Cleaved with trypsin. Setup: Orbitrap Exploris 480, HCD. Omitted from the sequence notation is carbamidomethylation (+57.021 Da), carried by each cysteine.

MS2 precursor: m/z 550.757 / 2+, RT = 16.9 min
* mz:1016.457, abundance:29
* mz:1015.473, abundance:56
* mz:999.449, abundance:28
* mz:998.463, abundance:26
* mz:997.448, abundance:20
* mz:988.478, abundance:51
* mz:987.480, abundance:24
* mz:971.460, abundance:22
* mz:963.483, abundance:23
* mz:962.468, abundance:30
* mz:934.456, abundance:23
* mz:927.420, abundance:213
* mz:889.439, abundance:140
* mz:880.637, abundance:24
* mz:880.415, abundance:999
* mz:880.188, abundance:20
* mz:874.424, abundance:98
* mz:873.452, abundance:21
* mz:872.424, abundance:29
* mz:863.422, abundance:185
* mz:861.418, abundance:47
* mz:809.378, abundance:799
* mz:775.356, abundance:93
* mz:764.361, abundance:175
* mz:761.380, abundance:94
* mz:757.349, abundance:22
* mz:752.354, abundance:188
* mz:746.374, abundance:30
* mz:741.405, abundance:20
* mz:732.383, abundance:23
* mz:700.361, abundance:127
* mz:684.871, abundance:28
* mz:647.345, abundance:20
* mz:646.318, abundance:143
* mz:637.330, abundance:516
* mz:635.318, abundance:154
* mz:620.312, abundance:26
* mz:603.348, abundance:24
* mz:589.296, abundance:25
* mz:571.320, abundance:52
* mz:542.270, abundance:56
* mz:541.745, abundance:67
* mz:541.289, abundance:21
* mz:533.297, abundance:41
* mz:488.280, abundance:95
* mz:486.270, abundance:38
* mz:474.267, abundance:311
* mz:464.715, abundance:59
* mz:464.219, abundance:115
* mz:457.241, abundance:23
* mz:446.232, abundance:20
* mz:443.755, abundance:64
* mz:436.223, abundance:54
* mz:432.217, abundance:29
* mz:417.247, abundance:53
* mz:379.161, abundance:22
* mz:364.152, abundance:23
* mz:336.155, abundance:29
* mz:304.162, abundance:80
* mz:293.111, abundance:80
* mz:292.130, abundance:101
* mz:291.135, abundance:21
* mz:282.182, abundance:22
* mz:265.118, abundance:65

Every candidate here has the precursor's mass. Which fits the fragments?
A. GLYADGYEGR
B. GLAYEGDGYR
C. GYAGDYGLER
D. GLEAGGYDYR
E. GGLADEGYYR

Answer C: GYAGDYGLER. Matched b and y ions per candidate: 1 for A, 0 for B, 8 for C, 0 for D and 0 for E.

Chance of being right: 0.90
Ion assignments: [(880.415, "y8"), (809.378, "y7"), (637.330, "y5"), (474.267, "y4"), (752.354, "y6"), (292.130, "b3"), (304.162, "y2"), (541.745, "precursor-H2O^2"), (417.247, "y3"), (457.241, "y4-NH3")]
Probable co-eluting peptide: TAYEM[+15.9949]ALER [z=2] - b3 336.155, y4 488.280, y5 635.318, y6 764.361, y7 927.420, y8 998.463